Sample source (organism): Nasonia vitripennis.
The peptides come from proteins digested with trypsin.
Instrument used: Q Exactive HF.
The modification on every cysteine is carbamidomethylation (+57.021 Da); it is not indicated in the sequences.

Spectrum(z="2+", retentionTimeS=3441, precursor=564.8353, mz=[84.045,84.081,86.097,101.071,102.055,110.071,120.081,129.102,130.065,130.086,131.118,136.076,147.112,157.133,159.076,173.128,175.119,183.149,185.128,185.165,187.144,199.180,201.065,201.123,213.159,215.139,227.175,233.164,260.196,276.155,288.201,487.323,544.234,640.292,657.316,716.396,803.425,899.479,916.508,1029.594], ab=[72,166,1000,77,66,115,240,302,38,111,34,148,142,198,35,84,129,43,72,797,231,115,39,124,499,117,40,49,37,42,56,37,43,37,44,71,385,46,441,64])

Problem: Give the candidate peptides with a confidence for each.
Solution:
1. VLLSNDNLLK (confidence 99%)

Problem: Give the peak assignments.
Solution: 86.097: imm L/I, 185.165: a2, 213.159: b2, 916.508: y8, 803.425: y7, 129.102: y1-H2O, 84.081: imm K-NH3, 147.112: y1, 201.123: internal LS, 199.180: internal LL-CO, 130.086: y1-NH3, 173.128: internal LS-CO, 716.396: y6, 1029.594: y9, 899.479: y8-NH3, 227.175: internal LL, 260.196: y2, 487.323: y4

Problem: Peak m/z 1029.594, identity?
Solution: m/z 1029.594: y9, the last 9 residues (LLSNDNLLK), charge 1+.